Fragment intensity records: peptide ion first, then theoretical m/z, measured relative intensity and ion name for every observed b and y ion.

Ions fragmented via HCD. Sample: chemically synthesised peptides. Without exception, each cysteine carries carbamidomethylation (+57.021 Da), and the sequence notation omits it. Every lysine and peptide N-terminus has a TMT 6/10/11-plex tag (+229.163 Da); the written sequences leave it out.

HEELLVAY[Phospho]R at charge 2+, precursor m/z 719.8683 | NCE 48
175.119   89 y1
367.229   56 b1
369.703   23 b4^2
418.149   13 y2
426.245   4 b5^2
489.186   19 y3
496.272   36 b2
588.254   18 y4
625.314   100 b3
701.338   9 y5
738.398   70 b4
814.422   17 y6
851.482   18 b5
1072.507   4 y8

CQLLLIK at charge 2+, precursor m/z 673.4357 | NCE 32
376.276   100 y1
390.201   50 b1
489.360   63 y2
518.259   53 b2
602.444   65 y3
631.344   70 b3
715.528   60 y4
744.428   84 b4
828.612   35 y5
857.512   89 b5
956.671   32 y6
970.596   60 b6

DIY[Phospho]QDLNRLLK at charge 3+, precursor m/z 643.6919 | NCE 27
345.197   6 b1
376.276   8 y1
379.776   5 y4^2
436.798   7 y5^2
458.281   1 b2
489.360   7 y2
493.340   100 y6^2
550.853   1 y7^2
602.444   6 y3
664.316   13 b8^2
720.858   5 b9^2
736.397   1 y9^2
777.400   4 b10^2
792.939   6 y10^2
944.396   17 b5

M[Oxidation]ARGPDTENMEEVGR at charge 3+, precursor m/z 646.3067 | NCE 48
175.119   100 y1
232.140   40 y2
331.209   84 y3
377.206   5 b1
437.226   4 b6^2
448.243   3 b2
460.251   49 y4
552.271   7 b8^2
589.294   28 y5
609.293   8 b9^2
720.334   22 y6
780.857   10 y14^2
834.377   30 y7
963.420   13 y8
1064.468   31 y9
1179.495   4 y10
1276.547   6 y11
1333.569   7 y12

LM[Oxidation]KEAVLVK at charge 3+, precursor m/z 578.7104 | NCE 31
343.254   27 b1
376.276   56 y1
424.277   12 b3^2
475.344   64 y2
488.799   55 b4^2
490.290   5 b2
524.317   65 b5^2
573.852   100 b6^2
588.428   100 y3
622.921   26 y7^2
630.393   64 b7^2
679.928   32 b8^2
687.497   45 y4
696.438   32 y8^2
887.576   13 y6
1259.780   3 b7

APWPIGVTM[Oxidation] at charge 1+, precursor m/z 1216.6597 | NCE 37
166.053   4 y1
267.101   17 y2
301.207   91 b1
398.260   39 b2
423.191   3 y4
536.275   2 y5
584.339   100 b3
633.328   13 y6
681.392   9 b4
794.476   21 b5
819.407   2 y7
851.498   29 b6
916.460   1 y8
950.566   9 b7
1051.614   4 b8

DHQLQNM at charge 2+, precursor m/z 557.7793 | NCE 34
150.058   14 y1
264.101   22 y2
345.197   33 b1
362.203   55 b4^2
392.160   2 y3
426.232   47 b5^2
482.256   100 b2
483.254   27 b6^2
610.315   90 b3
723.399   45 b4
851.457   12 b5